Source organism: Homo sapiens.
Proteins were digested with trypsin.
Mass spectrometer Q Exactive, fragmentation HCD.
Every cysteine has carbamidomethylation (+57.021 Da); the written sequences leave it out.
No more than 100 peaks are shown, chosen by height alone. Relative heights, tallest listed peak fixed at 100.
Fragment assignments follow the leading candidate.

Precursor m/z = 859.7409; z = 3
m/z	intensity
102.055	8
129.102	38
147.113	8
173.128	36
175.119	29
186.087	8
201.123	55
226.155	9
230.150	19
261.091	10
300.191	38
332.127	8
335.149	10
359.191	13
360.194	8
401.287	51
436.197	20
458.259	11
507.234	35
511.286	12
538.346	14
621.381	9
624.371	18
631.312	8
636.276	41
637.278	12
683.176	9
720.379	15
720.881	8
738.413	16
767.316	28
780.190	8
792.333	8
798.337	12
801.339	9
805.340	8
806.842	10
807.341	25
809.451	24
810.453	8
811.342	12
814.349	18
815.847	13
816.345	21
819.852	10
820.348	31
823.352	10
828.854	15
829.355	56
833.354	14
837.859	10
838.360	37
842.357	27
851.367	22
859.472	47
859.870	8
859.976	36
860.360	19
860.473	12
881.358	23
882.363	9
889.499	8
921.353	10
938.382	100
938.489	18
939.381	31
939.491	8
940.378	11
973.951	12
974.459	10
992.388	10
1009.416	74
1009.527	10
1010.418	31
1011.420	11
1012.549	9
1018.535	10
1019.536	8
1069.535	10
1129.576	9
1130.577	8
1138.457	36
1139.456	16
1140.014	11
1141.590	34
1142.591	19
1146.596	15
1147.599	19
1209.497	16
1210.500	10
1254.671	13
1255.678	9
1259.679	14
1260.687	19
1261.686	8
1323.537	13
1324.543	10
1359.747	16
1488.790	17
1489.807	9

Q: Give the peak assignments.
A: y8 = 938.382, y9 = 1009.416, b2 = 201.123, y5 = 636.276, b3 = 300.191, y10 = 1138.457, a2 = 173.128, y4 = 507.234, b11 = 1141.590, y9 M+1 = 1010.418, y8 M+1 = 939.381, y1 = 175.119, y6 = 767.316, y7 = 881.358, y3 = 436.197, b11 M+1 = 1142.591, internal PKGVEI = 624.371, y11 = 1209.497, y10 M+1 = 1139.456, b14²⁺ = 720.379, b12 = 1254.671, y12 = 1323.537, internal PKGVE = 511.286, y5 M+1 = 637.278, y18²⁺ = 973.951, y8 M+2 = 940.378, y9 M+2 = 1011.420, y18²⁺ M+1 = 974.459, y8-NH3 = 921.353, y9-NH3 = 992.388, y2 = 335.149, internal ME = 261.091, y11 M+1 = 1210.500, y12 M+1 = 1324.543, internal PK = 226.155, b10 = 1012.549, y7 M+1 = 882.363, b12 M+1 = 1255.678, imm(E) = 102.055, internal MEA = 332.127, b6 = 631.312, b14²⁺ M+1 = 720.881, internal NA = 186.087

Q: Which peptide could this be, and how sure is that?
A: SLVMEAPKGVEINAEAGNMEATCR
Posterior probability: 0.99